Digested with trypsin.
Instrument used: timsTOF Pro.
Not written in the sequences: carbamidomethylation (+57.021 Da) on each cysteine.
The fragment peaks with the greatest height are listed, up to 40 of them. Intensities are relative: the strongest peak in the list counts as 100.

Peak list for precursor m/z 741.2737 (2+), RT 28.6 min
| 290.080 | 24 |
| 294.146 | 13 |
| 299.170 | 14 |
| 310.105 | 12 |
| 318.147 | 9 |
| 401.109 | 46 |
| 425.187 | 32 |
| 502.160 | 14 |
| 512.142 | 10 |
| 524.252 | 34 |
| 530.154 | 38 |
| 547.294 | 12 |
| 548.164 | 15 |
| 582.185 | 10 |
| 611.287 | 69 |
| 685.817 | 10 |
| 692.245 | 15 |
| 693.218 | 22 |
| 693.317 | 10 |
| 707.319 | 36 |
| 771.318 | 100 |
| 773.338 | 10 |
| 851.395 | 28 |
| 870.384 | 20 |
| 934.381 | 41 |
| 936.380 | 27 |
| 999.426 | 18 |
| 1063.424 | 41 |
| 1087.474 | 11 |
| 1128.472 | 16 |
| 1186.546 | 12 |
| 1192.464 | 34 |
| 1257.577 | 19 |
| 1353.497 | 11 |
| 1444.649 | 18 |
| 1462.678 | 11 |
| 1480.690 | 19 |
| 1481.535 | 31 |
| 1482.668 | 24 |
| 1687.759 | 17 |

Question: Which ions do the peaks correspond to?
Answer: y2+ at 294.146; y3+ at 425.187; y4+ at 524.252; y5+ at 611.287; y6+ at 771.318; y7+ at 934.381; y8+ at 1063.424; y9+ at 1192.464; b2+ at 290.080; b4+ at 548.164; y5-CH4SO+ at 547.294; y6-CH4SO+ at 707.319; y7-CH4SO+ at 870.384; y8-CH4SO+ at 999.426; y9-CH4SO+ at 1128.472; b3-H2O+ at 401.109; b4-H2O+ at 530.154; b5-H2O+ at 693.218; p+ at 1481.535; int SVM at 318.147; int CEEY at 582.185

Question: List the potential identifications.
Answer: ECEEYCSVMM(ox)K
Match confidence: 90%
Close rivals: ECEEYCSVM(ox)MK 5%